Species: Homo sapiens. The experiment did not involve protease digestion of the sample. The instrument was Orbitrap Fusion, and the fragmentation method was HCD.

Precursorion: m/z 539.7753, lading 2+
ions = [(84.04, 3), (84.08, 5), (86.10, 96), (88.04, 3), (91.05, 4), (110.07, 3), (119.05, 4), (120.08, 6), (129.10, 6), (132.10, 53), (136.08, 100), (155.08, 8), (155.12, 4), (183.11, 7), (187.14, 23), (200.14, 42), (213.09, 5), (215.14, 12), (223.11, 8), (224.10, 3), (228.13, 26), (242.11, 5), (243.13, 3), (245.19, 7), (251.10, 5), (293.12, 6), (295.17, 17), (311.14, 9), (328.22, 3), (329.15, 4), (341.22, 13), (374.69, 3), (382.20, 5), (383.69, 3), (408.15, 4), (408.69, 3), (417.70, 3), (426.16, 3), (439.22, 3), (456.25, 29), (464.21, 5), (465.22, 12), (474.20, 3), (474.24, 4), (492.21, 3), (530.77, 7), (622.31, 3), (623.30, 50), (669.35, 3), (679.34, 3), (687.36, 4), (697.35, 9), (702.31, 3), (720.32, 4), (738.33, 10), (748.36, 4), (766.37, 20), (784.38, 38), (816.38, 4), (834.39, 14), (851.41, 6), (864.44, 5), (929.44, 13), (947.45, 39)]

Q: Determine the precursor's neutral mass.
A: From (m/z − 1.00728) × 2 we get 1077.536 Da.

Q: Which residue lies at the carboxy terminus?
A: Residue: leucine or isoleucine (L/I).

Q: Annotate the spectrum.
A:
86.10 imm(L/I)
88.04 imm(D)
132.10 y1
136.08 imm(Y)
155.08 internal-PG
200.14 a2
213.09 internal-DP
223.11 internal-SY-CO
224.10 internal-PGS-H2O
228.13 b2
242.11 internal-PGS
251.10 internal-SY
295.17 y2
329.15 internal-PGSS
341.22 b3
382.20 y3
439.22 b4-NH3
456.25 b4
492.21 internal-PGSSY
530.77 p-H2O^2
623.30 y6
679.34 b7-H2O
697.35 b7
720.32 y7-H2O
738.33 y7
766.37 b8-H2O
784.38 b8
851.41 y8
929.44 b9-H2O
947.45 b9

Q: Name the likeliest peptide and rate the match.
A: NLLDPGSSYL [0.99]
Looks chimeric with: TLLETEM(ox)LL (2+, m/z 539.79): b2 215.14, y2 245.19, b3 328.22, y5 622.31, b6 687.36, b7 834.39, y7 864.44